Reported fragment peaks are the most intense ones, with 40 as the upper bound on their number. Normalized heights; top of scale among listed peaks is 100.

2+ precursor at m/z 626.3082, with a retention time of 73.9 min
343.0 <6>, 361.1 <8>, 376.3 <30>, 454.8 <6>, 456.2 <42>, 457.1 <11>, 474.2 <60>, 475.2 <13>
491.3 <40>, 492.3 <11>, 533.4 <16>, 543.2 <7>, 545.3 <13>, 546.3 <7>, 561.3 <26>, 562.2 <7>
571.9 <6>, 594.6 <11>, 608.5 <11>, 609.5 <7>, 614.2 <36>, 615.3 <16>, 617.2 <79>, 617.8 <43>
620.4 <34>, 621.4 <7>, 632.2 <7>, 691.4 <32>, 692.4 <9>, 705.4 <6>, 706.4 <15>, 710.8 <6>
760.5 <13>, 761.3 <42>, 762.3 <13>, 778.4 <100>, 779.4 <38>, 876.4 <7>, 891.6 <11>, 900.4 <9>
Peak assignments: y1 376.3, y2 491.3, y3 620.4, y4 691.4, y5 778.4, y6 891.6, b3 361.1, b4 474.2, b5 561.3, b6 632.2, b7 761.3, b8 876.4, y5-H2O 760.5, b3-H2O 343.0, b4-H2O 456.2, b5-H2O 543.2, precursor-H2O++ 617.2, b4-H2O 13C 457.1, b4 13C 475.2, y2 13C 492.3, b5 13C 562.2, y3 13C 621.4, y4 13C 692.4, b7 13C 762.3, y5 13C 779.4
Rank 1: [+42.0106]-GC[+57.0215]TLSAEDK[+229.1629]
How sure: confident, 99%
Runners-up: nothing close
Modified residues: acetylation on the N-terminus, carbamidomethylation on C2 and a TMT 6/10/11-plex tag on K9 | Molecular formula: C48[13C]4H87N12[15N]O20S | Calculated monoisotopic mass: 1250.6016 Da | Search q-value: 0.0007 | Precursor neutral mass: 1250.602 Da | Order not fixed by the main ion series: G1-T3

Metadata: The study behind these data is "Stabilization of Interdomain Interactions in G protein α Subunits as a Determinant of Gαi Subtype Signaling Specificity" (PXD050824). The sample is from Homo sapiens. Peptides were generated by digestion with trypsin. Note that the data were acquired on Orbitrap Fusion with CID fragmentation. Fragment m/z values are accurate only to about 0.5.